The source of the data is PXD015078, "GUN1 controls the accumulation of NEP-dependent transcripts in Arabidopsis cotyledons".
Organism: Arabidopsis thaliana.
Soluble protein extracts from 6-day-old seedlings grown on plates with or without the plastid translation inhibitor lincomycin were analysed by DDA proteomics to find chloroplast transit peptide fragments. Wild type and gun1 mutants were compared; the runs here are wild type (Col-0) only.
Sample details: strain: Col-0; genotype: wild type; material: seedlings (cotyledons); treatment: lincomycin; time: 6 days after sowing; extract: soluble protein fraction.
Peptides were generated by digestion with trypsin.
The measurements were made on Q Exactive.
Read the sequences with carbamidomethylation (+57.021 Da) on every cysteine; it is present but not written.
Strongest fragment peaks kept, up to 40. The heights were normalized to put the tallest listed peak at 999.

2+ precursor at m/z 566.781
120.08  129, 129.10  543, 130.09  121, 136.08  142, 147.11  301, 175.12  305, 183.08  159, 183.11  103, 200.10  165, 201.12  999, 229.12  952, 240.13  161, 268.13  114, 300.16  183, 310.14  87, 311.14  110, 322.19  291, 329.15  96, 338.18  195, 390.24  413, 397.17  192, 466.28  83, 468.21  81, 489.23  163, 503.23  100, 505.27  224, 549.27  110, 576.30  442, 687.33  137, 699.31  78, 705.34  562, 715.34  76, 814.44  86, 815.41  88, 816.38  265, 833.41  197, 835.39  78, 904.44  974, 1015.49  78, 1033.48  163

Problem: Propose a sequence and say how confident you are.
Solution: VEAQEADGSVK (confidence 99%)

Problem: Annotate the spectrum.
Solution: 147.11 y1 +K; 390.24 y4 +GSV; 505.27 y5 +D; 576.30 y6 +A; 705.34 y7 +E; 833.41 y8 +Q; 904.44 y9 +A; 1033.48 y10 +E; 229.12 b2 +VE; 300.16 b3 +A; 129.10 y1-H2O; 130.09 y1-NH3; 687.33 y7-H2O; 816.38 y8-NH3; 201.12 a2; 200.10 internal AQ; 311.14 internal EAQ-H2O; 329.15 internal EAQ

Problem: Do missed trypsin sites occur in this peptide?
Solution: It has none.

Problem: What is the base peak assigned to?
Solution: m/z 201.12, ion a2, the first 2 residues (VE), charge 1+, minus CO.

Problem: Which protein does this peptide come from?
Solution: Fasciclin-like arabinogalactan protein 15 (FLA15, Q9FT45), residues 352 to 362 (other genes whose proteins hold it: 3).

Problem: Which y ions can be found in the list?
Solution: y1, y4, y5, y6, y7, y8, y9 and y10.